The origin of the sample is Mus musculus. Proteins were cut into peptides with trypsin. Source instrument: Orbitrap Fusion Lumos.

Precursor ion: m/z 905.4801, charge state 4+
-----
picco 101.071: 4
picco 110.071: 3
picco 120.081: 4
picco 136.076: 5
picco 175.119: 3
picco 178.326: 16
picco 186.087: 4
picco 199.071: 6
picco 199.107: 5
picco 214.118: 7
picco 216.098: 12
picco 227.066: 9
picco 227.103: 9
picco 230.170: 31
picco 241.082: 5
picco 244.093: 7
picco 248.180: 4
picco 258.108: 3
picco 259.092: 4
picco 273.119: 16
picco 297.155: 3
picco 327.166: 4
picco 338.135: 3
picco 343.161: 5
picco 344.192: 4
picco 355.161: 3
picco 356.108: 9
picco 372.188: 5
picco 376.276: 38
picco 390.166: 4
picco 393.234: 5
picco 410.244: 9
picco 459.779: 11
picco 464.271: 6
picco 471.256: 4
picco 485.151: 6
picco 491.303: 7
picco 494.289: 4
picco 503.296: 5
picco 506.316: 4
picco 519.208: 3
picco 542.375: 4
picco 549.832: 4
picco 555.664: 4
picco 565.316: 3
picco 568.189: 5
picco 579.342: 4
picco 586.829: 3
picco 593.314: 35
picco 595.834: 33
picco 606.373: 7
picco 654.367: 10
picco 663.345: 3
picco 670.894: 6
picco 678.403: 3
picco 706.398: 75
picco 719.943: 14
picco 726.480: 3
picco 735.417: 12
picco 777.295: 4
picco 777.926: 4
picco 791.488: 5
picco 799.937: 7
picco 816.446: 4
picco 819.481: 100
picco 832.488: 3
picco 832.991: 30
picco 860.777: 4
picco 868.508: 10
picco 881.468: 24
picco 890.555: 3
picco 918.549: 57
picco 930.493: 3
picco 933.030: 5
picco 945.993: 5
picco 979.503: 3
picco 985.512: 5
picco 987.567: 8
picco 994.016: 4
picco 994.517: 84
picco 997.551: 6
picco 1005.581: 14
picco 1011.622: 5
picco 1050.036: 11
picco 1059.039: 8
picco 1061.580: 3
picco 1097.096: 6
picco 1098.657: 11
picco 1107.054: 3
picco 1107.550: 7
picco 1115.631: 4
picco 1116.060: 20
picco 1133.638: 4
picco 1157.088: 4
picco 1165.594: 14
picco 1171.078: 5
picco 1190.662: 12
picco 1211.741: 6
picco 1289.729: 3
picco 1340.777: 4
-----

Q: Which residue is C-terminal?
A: Residue: lysine (K).

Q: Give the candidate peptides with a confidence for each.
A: [TMT6plex]-YAELLVSQGVVNQ[Deamidated]PEYEEEISK[TMT6plex]YDK[TMT6plex]
Match probability: 90%
Could also be: [TMT6plex]-YAELLVSQGVVN[Deamidated]QPEYEEEISK[TMT6plex]YDK[TMT6plex] [10%]
These differ only in where the modification sits.

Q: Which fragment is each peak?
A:
  101.071 imm Q
  136.076 imm Y
  186.087 int. QG
  199.107 int. Q[Deamidated]P-CO
  214.118 int. VN
  216.098 int. SQ
  227.103 int. Q[Deamidated]P
  230.170 intact tag
  241.082 int. EE-H2O
  244.093 int. NQ[Deamidated]
  259.092 int. EE
  273.119 int. SQG
  343.161 int. VNQ[Deamidated]
  372.188 int. VSQG
  376.276 y1
  390.166 int. PEY
  393.234 b1
  464.271 b2
  491.303 y2
  506.316 y4^2
  519.208 int. Q[Deamidated]PEY
  549.832 y5^2
  565.316 a3
  593.314 b3
  606.373 y6^2
  654.367 y3
  663.345 y12^3
  670.894 y7^2
  678.403 a4
  706.398 b4
  735.417 y8^2
  777.295 int. PEYEEE
  791.488 a5
  799.937 y9^2
  819.481 b5
  881.468 y10^2
  890.555 a6
  918.549 b6
  945.993 y11^2
  985.512 y12-H2O^2
  987.567 b7-H2O
  994.517 y12^2
  1005.581 b7
  1011.622 y4
  1050.036 y13-H2O^2
  1059.039 y13^2
  1098.657 y5
  1107.054 y14-H2O^2
  1107.550 y14-NH3^2
  1115.631 b8-H2O
  1116.060 y14^2
  1133.638 b8
  1157.088 y15-NH3^2
  1165.594 y15^2
  1190.662 b9
  1211.741 y6
  1289.729 b10
  1340.777 y7

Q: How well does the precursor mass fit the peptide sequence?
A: The calculated value is m/z 905.4813, and the resulting error is -1.3 ppm.

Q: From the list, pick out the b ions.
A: b1, b2, b3, b4, b5, b6, b7, b8, b9 and b10.